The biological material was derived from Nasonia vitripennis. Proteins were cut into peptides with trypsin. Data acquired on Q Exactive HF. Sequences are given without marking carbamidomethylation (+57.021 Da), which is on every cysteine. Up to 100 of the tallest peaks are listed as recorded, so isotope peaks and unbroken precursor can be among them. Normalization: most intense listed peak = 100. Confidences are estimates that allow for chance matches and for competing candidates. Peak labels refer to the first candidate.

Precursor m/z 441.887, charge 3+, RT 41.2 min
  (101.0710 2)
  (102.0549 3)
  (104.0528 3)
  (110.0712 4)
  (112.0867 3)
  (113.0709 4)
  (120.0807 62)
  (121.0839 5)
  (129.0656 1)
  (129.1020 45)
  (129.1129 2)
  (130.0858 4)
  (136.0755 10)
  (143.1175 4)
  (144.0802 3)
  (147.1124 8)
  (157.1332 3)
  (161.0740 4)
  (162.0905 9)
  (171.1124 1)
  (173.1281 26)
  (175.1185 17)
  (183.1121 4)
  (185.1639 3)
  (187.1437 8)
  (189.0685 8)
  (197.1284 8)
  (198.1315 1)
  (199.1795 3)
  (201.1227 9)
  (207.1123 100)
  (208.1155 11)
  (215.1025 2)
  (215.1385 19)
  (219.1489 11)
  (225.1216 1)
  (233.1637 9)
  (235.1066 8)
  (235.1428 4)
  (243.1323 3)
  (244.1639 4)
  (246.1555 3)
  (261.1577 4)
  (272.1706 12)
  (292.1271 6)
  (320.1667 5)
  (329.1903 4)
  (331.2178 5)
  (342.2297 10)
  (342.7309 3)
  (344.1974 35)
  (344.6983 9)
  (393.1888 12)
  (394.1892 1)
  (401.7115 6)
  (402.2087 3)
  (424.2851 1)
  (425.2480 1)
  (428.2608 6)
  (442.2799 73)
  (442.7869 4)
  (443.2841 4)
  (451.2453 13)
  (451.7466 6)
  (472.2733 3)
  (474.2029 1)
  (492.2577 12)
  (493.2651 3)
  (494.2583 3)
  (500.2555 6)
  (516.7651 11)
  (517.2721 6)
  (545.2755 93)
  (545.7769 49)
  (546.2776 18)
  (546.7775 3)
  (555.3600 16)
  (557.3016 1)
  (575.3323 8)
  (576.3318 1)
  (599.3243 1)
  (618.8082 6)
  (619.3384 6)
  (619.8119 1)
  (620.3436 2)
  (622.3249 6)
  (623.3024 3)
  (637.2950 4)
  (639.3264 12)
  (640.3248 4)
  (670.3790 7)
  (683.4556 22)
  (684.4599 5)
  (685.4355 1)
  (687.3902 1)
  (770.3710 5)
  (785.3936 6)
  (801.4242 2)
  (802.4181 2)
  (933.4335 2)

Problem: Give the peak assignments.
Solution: a2 at 207.1123, y10(2+) at 545.2755, F immonium at 120.0807, y10(2+) iso1 at 545.7769, y6(2+) at 344.1974, y10(2+) iso2 at 546.2776, y1 at 175.1185, y8(2+) at 451.2453, a2 iso1 at 208.1155, y9(2+) at 516.7651, y6(2+) iso1 at 344.6983, b2 at 235.1066, internal-GM at 189.0685, y7(2+) at 401.7115, y4-NH3 at 500.2555, b3 at 292.1271, y11(2+) at 618.8082, y8(2+) iso1 at 451.7466, y7-NH3 at 785.3936, y2 at 331.2178, F immonium iso1 at 121.0839, internal-GM-CO at 161.0740, internal-AV-CO at 143.1175, y10(2+) iso3 at 546.7775, R-NH3 immonium at 112.0867, M immonium at 104.0528, y7 at 802.4181, internal-VD at 215.1025, R immonium at 129.1129, internal-AV at 171.1124, y5-NH3 at 599.3243, y6 at 687.3902

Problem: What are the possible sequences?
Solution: SFGMVDAVGQ[+0.9840]RR
Confidence: almost certain

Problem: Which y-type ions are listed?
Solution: y1, y2, y6, y7, y8, y9, y10 and y11.